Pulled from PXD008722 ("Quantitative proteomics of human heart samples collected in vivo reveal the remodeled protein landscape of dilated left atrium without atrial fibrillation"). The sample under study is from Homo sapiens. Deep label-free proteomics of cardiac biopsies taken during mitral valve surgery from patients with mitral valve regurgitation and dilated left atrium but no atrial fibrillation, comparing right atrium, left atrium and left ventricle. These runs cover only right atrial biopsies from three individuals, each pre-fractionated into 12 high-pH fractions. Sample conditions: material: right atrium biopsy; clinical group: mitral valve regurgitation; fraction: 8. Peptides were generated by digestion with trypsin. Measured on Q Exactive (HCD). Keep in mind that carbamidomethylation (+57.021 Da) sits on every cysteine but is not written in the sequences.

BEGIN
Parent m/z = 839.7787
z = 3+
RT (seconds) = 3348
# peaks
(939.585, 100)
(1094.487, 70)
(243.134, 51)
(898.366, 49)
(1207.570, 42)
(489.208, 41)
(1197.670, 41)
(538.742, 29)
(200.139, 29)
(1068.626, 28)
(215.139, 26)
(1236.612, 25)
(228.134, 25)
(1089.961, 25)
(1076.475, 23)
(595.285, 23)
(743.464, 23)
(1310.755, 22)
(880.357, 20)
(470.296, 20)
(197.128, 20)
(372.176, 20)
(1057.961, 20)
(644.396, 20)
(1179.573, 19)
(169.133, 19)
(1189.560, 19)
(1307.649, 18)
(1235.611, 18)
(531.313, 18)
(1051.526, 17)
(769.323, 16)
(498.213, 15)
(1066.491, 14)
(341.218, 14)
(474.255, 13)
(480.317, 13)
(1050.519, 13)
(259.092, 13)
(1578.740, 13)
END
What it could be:
  (+27.99)-AWRDPDEPVLLEEPVVLALAEK [fair]
Observed mass: 2516.314 Da
What each peak is: 531.31 (y(5)), 644.40 (y(6)), 743.46 (y(7)), 939.59 (y(9)), 470.30 (y(9)^2), 1068.63 (y(10)), 1197.67 (y(11)), 1310.76 (y(12)), 769.32 (b(6)), 898.37 (b(7)), 498.21 (b(8)^2), 1094.49 (b(9)), 1207.57 (b(10)), 1578.74 (b(13)), 880.36 (b(7)-H2O), 489.21 (b(8)-H2O^2), 1076.48 (b(9)-H2O), 538.74 (b(9)-H2O^2), 1189.56 (b(10)-H2O), 595.29 (b(10)-H2O^2), 1066.49 (a(9)), 1179.57 (a(10)), 169.13 (int. PV-CO), 197.13 (int. PV), 215.14 (int. LE-CO), 243.13 (int. LE), 259.09 (int. EE), 372.18 (int. LEE), 480.32 (int. PVVLA)